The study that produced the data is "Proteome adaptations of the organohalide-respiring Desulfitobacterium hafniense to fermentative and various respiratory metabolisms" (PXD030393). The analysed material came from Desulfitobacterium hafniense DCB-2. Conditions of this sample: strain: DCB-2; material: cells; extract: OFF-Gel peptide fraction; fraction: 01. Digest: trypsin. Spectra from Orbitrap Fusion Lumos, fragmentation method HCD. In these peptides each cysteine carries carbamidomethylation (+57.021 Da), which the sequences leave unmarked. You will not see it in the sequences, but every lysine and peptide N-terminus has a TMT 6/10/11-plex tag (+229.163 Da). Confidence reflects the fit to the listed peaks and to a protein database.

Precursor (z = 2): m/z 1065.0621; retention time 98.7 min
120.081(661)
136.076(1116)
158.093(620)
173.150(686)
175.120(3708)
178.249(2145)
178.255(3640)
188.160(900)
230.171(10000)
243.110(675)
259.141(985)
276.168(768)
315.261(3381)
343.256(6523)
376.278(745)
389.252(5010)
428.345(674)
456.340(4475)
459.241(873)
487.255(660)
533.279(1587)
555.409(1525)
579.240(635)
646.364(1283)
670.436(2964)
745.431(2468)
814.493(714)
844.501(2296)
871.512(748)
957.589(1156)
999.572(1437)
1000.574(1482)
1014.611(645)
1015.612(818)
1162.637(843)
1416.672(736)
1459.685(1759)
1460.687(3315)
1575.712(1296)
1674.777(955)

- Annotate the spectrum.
  m/z 175.120: y1
m/z 276.168: y2
m/z 389.252: y3
m/z 1459.685: y14
m/z 343.256: b1
m/z 456.340: b2
m/z 555.409: b3
m/z 670.436: b4
m/z 814.493: b6
m/z 871.512: b7
m/z 999.572: b8
m/z 1162.637: b9
m/z 158.093: y1-NH3
m/z 259.141: y2-NH3
m/z 487.255: y4-NH3
m/z 315.261: a1
m/z 428.345: a2
m/z 243.110: internal-GGQ
m/z 120.081: immonium F
m/z 136.076: immonium Y
m/z 230.171: intact tag
m/z 1000.574: b8 iso1

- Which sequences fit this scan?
  LLVDSGGQYFGGTTDITR
Confidence: 99%

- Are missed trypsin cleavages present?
  No missed sites.

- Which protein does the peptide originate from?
  Peptidase M24 (Dhaf_4587, B8FWU0), residues 392 to 409.

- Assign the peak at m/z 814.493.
  The signal at m/z 814.493 corresponds to b6, namely the first 6 residues (LLVDSG), charge 1+.

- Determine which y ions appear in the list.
  y1, y2, y3 and y14.